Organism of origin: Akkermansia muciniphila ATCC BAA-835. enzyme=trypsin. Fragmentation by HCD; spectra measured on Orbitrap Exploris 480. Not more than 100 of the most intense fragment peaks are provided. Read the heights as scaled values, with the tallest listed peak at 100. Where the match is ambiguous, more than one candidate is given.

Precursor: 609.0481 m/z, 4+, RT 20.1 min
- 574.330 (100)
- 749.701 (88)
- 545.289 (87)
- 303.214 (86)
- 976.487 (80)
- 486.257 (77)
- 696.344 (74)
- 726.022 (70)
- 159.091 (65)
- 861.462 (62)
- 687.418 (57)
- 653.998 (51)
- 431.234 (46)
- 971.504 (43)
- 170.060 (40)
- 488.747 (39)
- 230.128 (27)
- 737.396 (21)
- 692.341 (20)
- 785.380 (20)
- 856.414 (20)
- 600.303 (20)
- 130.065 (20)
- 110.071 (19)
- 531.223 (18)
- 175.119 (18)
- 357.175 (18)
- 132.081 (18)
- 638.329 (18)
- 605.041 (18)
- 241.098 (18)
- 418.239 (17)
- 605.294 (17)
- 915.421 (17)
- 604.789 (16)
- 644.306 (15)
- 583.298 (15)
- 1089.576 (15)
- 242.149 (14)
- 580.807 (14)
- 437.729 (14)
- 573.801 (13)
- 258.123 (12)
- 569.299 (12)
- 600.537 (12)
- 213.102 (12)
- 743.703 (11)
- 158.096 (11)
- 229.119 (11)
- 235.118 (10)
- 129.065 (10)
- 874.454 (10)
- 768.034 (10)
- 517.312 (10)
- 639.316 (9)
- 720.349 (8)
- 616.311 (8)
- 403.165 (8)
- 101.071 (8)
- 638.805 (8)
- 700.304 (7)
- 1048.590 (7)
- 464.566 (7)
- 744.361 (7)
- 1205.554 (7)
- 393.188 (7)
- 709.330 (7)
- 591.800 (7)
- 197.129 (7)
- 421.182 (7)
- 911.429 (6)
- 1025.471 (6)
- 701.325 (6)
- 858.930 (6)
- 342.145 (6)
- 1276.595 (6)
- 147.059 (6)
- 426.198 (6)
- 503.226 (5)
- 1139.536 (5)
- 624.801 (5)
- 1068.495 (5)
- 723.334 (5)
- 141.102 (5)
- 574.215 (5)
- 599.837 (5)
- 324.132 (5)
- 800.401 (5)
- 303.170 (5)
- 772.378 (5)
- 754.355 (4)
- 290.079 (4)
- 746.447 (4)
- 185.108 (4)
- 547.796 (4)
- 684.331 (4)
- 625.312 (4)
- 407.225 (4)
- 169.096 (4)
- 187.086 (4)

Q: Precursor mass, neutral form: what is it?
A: 2432.163 Da, where the mass equals 4 times (m/z − 1.00728).

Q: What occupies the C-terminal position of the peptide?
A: Residue: arginine (R).

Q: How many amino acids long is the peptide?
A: Number of residues: 21.

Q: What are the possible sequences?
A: WATDSRPIDPEGHPHVTQFSR - high

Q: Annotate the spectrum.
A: {"175.119": "y1", "638.329": "y5", "737.396": "y6", "874.454": "y7", "437.729": "y7++", "971.504": "y8", "486.257": "y8++", "583.298": "y10++", "696.344": "y12++", "464.566": "y12+++", "858.930": "y15++", "653.998": "y17+++", "692.341": "y18+++", "726.022": "y19+++", "749.701": "y20+++", "258.123": "b2", "700.304": "b6-NH3", "1025.471": "b9-NH3", "230.128": "a2", "604.789": "parent-NH3++++", "324.132": "internal EGH", "421.182": "internal PEGH", "101.071": "Imm-Q", "110.071": "Imm-H", "159.091": "Imm-W", "605.041": "parent-NH3++++ iso1", "605.294": "parent-NH3++++ iso2"}

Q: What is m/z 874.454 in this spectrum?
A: Peak m/z 874.454 -> y7: the last 7 residues (HVTQFSR), charge 1+.

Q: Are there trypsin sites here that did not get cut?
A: Missed cleavages: none.

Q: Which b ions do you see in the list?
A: b2.